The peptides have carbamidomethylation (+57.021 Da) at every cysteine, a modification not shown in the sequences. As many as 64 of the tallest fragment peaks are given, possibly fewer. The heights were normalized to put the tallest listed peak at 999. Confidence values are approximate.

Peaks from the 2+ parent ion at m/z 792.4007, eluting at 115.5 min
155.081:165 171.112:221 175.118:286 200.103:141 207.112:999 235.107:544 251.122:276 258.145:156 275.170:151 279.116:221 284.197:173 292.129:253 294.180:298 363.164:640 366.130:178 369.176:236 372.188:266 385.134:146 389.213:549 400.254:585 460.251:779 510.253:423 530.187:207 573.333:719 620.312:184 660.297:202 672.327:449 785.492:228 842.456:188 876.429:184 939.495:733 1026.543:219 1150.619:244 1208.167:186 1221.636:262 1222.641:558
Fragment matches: 275.170: y2 +QK; 389.213: y3 +N; 460.251: y4 +A; 573.333: y5 +L; 785.492: y7 +LV; 1150.619: y10 +DSY; 1221.636: y11 +A; 235.107: b2 +AY; 363.164: b3 +Q; 258.145: y2-NH3; 372.188: y3-NH3; 207.112: a2; 200.103: internal-QA; 284.197: internal-VLA; 292.129: internal-YQ; 366.130: internal-DSY
Ranked matches:
  AYQADSYLVLANQK (90%)
Modified residues: none
Formula: C71H110N18O23
Calculated mass: 1582.7991 Da
Error: -7.7 ppm
Explained intensity: 51%
Order taken from the database: A1-Y2, D5-Y7, L8-V9, Q13-K14

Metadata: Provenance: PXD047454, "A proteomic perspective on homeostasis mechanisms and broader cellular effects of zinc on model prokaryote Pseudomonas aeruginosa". The sample was taken from Pseudomonas aeruginosa PAO1. The protease used was trypsin. Instrument used: Q Exactive.